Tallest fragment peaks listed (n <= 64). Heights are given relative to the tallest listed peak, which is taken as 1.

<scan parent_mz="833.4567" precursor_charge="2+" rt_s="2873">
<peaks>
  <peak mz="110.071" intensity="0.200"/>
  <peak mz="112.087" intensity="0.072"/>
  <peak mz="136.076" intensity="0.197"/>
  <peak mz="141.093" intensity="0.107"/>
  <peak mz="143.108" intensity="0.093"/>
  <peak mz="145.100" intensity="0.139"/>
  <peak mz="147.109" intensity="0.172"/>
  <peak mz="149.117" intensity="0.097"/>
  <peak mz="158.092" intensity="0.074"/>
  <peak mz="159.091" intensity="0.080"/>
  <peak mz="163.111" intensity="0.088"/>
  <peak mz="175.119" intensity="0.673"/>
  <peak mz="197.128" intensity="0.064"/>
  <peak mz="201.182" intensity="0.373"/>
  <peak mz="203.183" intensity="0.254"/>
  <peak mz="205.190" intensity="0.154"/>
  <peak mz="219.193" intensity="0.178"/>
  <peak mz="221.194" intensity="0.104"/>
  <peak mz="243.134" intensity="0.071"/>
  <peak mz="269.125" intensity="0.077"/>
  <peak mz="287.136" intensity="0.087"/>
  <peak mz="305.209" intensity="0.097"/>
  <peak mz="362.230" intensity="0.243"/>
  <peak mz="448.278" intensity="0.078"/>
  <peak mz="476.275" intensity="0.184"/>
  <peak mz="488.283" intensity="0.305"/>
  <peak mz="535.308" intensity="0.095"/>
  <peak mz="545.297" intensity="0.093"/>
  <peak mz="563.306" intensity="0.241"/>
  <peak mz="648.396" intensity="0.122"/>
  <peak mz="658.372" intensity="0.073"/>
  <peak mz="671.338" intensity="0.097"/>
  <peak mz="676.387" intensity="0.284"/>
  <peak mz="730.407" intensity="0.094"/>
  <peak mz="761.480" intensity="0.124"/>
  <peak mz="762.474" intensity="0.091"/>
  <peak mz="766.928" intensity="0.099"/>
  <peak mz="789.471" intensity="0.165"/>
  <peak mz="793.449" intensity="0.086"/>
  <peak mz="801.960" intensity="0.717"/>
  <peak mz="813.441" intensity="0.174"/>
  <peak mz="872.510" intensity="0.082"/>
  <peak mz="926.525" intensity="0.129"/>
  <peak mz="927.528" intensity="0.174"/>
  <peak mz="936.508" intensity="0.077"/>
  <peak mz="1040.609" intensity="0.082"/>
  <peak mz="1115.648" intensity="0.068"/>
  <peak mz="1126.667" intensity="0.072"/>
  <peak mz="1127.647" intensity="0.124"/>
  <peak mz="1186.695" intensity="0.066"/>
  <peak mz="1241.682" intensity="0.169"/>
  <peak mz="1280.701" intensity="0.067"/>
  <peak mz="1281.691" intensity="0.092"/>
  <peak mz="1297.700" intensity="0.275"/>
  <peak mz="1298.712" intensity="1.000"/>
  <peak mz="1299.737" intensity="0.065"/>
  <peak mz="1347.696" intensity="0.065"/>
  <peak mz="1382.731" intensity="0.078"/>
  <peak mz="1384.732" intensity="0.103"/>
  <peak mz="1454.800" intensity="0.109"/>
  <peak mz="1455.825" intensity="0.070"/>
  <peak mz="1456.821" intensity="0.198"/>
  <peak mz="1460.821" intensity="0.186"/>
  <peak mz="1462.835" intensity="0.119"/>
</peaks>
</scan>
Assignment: (+304.21)-GNSIIM(+15.99)LEALER
ID confidence: very strong, 99%
Molecular formula: C64[13C]7H124N19[15N]O23S
Calculated monoisotopic mass: 1664.9074 Da
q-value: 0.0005
Protein match: Small nuclear ribonucleoprotein G (A0A452ED04)
Taxon: Capra hircus
Observed mass: 1664.899 Da
Residues the ladder does not order: L7-E8, A9-E11
Fragment annotation:
imm R-NH3: 112.087
y1-NH3: 158.092
y1: 175.119
y2-NH3: 287.136
tag ion: 305.209
b1: 362.230
a2: 448.278
b2: 476.275
y4: 488.283
a3: 535.308
b3-H2O: 545.297
b3: 563.306
a4: 648.396
b4-H2O: 658.372
b4: 676.387
y6: 730.407
a5: 761.480
b5: 789.471
y7-CH4SO: 813.441
b6-CH4SO: 872.510
y8-CH4SO: 926.525
b6: 936.508

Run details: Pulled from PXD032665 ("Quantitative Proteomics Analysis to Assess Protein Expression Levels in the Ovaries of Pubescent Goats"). Species of origin: Capra hircus. Conditions of this sample: strain: Anhui white goat; material: ovary; itraq mix: prepubertal and pubertal ovaries. The enzyme used for digestion was trypsin. Spectrometer: Q Exactive HF.